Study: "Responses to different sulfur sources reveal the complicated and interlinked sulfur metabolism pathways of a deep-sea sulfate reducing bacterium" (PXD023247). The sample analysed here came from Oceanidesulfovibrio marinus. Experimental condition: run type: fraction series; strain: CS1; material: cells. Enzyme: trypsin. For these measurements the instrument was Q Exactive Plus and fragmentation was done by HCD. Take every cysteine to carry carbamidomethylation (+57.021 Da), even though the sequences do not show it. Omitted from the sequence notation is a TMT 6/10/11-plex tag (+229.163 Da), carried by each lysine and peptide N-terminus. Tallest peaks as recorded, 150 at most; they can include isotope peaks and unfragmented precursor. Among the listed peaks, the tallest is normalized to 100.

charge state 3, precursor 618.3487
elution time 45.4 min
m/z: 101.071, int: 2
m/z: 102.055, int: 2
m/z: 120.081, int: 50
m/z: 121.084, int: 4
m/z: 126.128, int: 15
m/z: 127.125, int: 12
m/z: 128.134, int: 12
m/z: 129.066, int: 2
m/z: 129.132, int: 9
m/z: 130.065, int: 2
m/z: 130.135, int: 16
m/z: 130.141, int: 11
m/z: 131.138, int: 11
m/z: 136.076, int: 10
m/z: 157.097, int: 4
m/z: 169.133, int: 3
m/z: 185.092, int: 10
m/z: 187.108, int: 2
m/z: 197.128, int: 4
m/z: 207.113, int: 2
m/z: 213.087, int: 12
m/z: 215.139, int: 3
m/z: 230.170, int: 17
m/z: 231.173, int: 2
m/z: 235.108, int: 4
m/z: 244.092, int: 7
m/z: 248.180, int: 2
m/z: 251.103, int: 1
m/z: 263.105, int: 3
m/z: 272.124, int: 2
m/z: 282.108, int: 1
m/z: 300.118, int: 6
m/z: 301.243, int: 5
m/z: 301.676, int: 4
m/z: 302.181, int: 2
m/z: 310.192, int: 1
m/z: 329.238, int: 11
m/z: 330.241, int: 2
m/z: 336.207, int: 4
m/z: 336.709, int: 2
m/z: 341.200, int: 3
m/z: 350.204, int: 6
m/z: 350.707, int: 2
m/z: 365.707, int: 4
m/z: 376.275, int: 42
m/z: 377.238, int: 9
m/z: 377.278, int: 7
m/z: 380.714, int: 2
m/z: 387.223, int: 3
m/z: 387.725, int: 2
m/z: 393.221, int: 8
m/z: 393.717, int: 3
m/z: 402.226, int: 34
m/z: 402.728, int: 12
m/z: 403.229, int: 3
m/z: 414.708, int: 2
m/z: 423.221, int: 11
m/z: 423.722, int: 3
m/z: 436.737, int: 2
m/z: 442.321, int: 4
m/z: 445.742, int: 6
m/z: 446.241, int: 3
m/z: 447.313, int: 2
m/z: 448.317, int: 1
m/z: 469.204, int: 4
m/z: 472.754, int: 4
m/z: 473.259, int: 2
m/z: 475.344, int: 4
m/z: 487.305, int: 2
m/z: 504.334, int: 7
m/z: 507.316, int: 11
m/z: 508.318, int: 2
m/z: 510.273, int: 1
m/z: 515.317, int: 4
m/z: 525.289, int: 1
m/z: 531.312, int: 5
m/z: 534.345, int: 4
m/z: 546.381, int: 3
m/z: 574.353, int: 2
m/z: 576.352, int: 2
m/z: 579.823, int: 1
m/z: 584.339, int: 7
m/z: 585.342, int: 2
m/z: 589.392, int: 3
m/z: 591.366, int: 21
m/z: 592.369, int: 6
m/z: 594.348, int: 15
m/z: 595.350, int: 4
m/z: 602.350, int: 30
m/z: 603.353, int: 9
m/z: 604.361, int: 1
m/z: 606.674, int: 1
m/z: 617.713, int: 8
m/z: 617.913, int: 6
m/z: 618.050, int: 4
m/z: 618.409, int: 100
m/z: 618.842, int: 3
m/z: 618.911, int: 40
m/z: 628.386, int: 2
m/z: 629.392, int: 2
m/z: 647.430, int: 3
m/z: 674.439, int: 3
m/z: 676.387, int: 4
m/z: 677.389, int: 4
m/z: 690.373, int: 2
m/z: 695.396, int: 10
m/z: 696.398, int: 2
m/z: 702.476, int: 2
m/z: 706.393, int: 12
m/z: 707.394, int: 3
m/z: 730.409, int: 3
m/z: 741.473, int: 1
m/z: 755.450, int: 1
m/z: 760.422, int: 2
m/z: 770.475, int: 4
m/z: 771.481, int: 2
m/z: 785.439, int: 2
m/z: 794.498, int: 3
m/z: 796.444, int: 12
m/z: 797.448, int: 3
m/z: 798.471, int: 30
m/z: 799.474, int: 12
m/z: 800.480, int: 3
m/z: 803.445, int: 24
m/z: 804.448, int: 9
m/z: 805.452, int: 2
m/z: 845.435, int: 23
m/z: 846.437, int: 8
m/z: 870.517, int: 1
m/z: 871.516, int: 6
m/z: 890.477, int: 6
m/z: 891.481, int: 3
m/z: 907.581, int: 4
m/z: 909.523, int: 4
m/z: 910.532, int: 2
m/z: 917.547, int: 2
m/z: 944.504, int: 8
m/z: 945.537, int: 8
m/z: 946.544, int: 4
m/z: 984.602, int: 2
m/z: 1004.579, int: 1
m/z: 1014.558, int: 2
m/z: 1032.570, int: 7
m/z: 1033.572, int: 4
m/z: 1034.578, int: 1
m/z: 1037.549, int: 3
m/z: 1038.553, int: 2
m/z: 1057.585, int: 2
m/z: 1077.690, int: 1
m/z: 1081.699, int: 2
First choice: FPGAQDVLTTSMK
Estimated confidence: firm, 99%
Mods: only the fixed ones
Formula: C77[13C]8H139N17[15N]2O24S
Calculated mass: 1852.0170 Da
Matched intensity: 38%
Backbone bonds with an ion: 12 of 12
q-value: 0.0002
Observed mass: 1852.024 Da
Order not fixed by the main ion series: none
Peak identities:
m/z 376.275: y1
m/z 507.316: y2
m/z 594.348: y3
m/z 695.396: y4
m/z 796.444: y5
m/z 909.523: y6
m/z 690.373: y11^2
m/z 377.238: b1
m/z 531.312: b3
m/z 602.350: b4
m/z 730.409: b5
m/z 845.435: b6
m/z 944.504: b7
m/z 1057.585: b8
m/z 677.389: y4-H2O
m/z 584.339: b4-H2O
m/z 574.353: a4
m/z 469.204: int PGAQD
m/z 101.071: imm(Q)
m/z 120.081: imm(F)
m/z 230.170: cleaved tag
m/z 126.128: reporter
m/z 127.125: reporter
m/z 128.134: reporter
m/z 129.132: reporter
m/z 130.135: reporter
m/z 130.141: reporter
m/z 131.138: reporter
m/z 121.084: imm(F) isotope
m/z 231.173: cleaved tag isotope
m/z 377.278: y1 isotope
m/z 508.318: y2 isotope
m/z 585.342: b4-H2O isotope
m/z 595.350: y3 isotope
m/z 603.353: b4 isotope
m/z 604.361: b4 2nd isotope
m/z 696.398: y4 isotope
m/z 797.448: y5 isotope
m/z 846.437: b6 isotope
m/z 910.532: y6 isotope
Apparently also in the isolation window: VIFIGTK [z=2] - b2 442.321, y3 534.345, b3 589.392, y4 647.430, b4 702.476, y5 794.498, y6 907.581